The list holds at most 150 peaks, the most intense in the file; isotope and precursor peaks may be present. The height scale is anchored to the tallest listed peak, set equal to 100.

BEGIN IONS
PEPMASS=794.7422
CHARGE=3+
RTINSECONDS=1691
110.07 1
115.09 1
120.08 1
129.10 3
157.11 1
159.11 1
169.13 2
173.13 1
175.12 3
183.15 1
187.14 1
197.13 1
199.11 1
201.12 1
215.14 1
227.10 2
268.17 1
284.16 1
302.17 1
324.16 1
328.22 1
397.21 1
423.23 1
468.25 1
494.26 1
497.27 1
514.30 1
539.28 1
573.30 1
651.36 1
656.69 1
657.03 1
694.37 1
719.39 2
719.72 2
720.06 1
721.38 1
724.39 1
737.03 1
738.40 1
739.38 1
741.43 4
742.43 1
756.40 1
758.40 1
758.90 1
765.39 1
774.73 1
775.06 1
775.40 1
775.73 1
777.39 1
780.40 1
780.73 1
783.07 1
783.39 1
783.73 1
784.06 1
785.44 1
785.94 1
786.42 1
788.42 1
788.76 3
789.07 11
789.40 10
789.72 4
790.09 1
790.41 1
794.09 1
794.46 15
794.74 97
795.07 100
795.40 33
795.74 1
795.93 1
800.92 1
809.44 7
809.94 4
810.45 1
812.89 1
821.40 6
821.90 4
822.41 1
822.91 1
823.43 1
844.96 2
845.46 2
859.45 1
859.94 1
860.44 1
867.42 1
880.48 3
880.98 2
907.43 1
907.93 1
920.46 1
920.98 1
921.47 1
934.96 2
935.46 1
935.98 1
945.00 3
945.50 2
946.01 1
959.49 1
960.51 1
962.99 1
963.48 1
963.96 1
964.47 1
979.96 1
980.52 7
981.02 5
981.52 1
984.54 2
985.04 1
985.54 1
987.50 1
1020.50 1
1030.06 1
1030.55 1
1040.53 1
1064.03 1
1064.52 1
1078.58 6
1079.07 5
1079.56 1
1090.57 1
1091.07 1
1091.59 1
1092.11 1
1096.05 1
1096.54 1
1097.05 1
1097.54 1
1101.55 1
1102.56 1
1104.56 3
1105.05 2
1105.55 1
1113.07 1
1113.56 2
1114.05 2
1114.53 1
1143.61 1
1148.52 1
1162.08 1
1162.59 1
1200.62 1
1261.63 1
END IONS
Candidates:
1) RVSLIGDFNGWNRESHPLER (very high, 99%)
Mods: none; Mass error: +2.5 ppm; Matched intensity: 61%; Cleavages seen: 11 of 19; Protein match: 1,4-alpha-glucan branching enzyme (Amuc_1751, B2UML3); Order not fixed by the main ion series: G6-D7, F8-R13, P17-E19
Assignments: 795.07 (prec^3 13C), 794.74 (prec^3), 789.07 (prec-NH3^3), 789.40 (prec-NH3^3 13C), 821.40 (y13^2), 741.43 (b7), 821.90 (y13^2 13C), 1104.56 (b19^2), 175.12 (y1), 1105.05 (b19^2 13C), 1113.56 (y19^2), 934.96 (b16^2), 984.54 (b9-H2O), 1114.05 (y19^2 13C), 935.46 (b16^2 13C), 742.43 (b7 13C), 514.30 (y4), 1064.03 (y18^2), 822.41 (y13^2 13C2), 1105.55 (b19^2 13C2), 1064.52 (y18^2 13C), 822.91 (y13^2 13C3), 110.07 (immonium H), 738.40 (y6), 963.96 (y16^2), 157.11 (y1-H2O), 867.42 (y7), 497.27 (y4-NH3), 758.40 (b13^2), 907.43 (y15^2), 907.93 (y15^2 13C), 651.36 (y5), 985.54 (b9-H2O 13C), 758.90 (b13^2 13C), 724.39 (b7-NH3), 1020.50 (y17^2), 120.08 (b2-NH3^2), 812.89 (y13-NH3^2), 1096.05 (b19-NH3^2)

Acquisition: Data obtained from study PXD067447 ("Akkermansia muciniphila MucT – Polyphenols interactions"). The biological source of the sample is Akkermansia muciniphila ATCC BAA-835. Experimental condition: strain: MucT (ATCC BAA-835); material: cells; medium: basal medium; treatment: vehicle control; time: 21 h. Cleaved with trypsin. Note that the data were acquired on Orbitrap Exploris 480 with HCD fragmentation.